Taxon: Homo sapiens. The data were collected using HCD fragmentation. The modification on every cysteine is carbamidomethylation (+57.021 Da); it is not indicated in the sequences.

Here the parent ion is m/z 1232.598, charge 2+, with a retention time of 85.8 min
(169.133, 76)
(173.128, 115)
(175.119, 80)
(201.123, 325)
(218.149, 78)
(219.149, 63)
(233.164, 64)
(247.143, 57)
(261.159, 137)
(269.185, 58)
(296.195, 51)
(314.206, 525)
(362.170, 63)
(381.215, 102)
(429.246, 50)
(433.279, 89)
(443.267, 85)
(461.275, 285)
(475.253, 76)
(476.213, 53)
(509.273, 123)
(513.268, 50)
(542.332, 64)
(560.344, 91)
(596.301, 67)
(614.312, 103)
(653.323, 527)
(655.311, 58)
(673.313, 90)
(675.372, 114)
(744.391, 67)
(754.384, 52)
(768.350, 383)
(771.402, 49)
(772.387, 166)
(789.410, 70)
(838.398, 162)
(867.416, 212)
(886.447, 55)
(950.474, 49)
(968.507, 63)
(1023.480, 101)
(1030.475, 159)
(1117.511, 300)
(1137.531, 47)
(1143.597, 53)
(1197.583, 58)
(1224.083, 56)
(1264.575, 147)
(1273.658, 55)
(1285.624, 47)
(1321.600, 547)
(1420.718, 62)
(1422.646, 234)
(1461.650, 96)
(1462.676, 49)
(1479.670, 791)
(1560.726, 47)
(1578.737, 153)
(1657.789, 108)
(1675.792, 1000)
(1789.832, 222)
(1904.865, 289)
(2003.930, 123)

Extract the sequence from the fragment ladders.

The precursor appears at m/z 1232.598 with charge 2+; its neutral mass is 2463.181 Da.

y ions in order from the C-terminus, measured from water plus a proton (19.018):
y2 218.149: +199.131 = a gap that could be A + K
y3 381.215: +163.066 = Y
y? 509.273: +128.058 = a gap that could be Q, or A + G
y? 596.301: +87.028 = S
y? 653.323: +57.022 = G
y? 768.350: +115.027 = maybe D
y? 867.416: +99.066 = V
y? 1030.475: +163.059 = Y
y? 1117.511: +87.036 = S
y? 1264.575: +147.064 = F
y? 1321.600: +57.025 = G
y? 1422.646: +101.046 = T
y? 1479.670: +57.024 = G
y? 1578.737: +99.067 = V
y? 1675.792: +97.055 = P
y? 1789.832: +114.040 = N
y? 1904.865: +115.033 = D
y? 2003.930: +99.065 = V
Between the last y ion and the whole peptide (MH+): 460.26 = a stretch that the mass alone does not identify

b ions read from the N-terminal end; the starting point is a proton (1.007):
b2 201.123: +200.116 = a gap that could be L/I + S, or T + V
b3 314.206: +113.083 = L/I
b4 461.275: +147.069 = F
b5 560.344: +99.069 = V
b6 675.372: +115.028 = D
b7 789.410: +114.038 = N
b? 1143.597: +354.187 = a stretch that the mass alone does not identify

That gives (200.116 Da)LFVDNPVGTGFSYV(115.027 Da)GS(128.058 Da)Y(199.131 Da); these steps do not settle the rest. Read L as L or I.

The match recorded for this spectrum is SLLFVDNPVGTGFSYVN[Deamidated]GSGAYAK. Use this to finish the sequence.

200.116 = SL (calculated 200.116)
115.027 = N[Deamidated] (calculated 115.027)
128.058 = GA (calculated 128.059)
199.131 = AK (calculated 199.132)
Calculated mass 2463.196 Da; observed 2463.181 Da.

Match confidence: secure
Marked peaks:
mz,ion
173.128,a2
201.123,b2
218.149,y2
219.149,int. FV-CO
233.164,int. LF-CO
247.143,int. FV
261.159,int. LF
296.195,b3-H2O
314.206,b3
362.170,int. FVD
381.215,y3
433.279,a4
443.267,b4-H2O
461.275,b4
475.253,int. LFVD
476.213,int. FVDN
509.273,y5
542.332,b5-H2O
560.344,b5
596.301,y6
653.323,y7
675.372,b6
768.350,y8
771.402,b7-H2O
772.387,b7-NH3
789.410,b7
838.398,y17^2+
867.416,y9
968.507,b9-NH3
1030.475,y10
1117.511,y11
1143.597,b11
1224.083,prec-NH3^2+
1264.575,y12
1321.600,y13
1422.646,y14
1461.650,y15-H2O
1479.670,y15
1560.726,y16-H2O
1578.737,y16
1657.789,y17-H2O
1675.792,y17
1789.832,y18
1904.865,y19
2003.930,y20